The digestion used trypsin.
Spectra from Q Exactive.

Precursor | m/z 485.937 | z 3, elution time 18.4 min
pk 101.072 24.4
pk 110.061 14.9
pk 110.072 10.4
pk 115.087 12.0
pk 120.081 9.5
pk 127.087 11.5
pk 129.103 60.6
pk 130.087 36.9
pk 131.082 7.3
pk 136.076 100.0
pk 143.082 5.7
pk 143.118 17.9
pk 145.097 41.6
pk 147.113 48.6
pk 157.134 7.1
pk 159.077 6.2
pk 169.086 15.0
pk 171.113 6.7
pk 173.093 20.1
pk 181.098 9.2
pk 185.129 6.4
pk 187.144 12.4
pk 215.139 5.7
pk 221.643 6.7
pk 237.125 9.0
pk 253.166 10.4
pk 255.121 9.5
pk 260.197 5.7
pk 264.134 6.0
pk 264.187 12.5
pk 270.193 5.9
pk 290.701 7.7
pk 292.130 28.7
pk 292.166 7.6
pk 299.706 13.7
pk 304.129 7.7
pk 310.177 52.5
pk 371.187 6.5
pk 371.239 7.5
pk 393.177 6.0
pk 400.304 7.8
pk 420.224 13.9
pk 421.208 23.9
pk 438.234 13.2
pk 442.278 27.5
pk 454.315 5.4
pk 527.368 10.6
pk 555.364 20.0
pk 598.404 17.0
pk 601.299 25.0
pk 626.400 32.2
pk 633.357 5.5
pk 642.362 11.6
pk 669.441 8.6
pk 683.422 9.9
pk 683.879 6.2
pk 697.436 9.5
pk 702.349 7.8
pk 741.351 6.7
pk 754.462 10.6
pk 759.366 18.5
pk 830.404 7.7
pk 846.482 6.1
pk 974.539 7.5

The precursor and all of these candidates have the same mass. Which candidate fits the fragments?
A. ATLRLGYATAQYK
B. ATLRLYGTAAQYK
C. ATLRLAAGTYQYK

The answer is C. For the b and y ions, the match counts are 9 for A, 8 for B and 15 for C.

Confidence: 99%
Assigned peaks: 136.076: Y immonium, 129.103: y1-H2O, 310.177: y2, 147.113: y1, 145.097: a2, 130.087: y1-NH3, 626.400: b6, 292.130: internal YQ, 442.278: b4, 601.299: y4, 101.072: Q immonium, 421.208: y3-NH3, 173.093: b2, 555.364: b5, 759.366: y6, 598.404: a6, 420.224: y3-H2O, 438.234: y3, 187.144: internal TL-CO, 115.087: internal AA-CO, 642.362: y11++, 754.462: b8, 527.368: a5, 697.436: b7, 669.441: a7, 702.349: y5, 830.404: y7, 292.166: y2-H2O, 371.239: internal TLR, 131.082: internal GT-CO, 157.134: internal LA-CO, 741.351: y6-H2O, 221.643: b4++, 371.187: y6-H2O++, 185.129: internal LA, 683.879: y12-H2O++, 159.077: internal GT, 264.134: internal YQ-CO, 393.177: internal TYQ, 270.193: internal LR, 215.139: internal TL, 143.082: internal AA, 633.357: y11-H2O++, 454.315: internal LRLA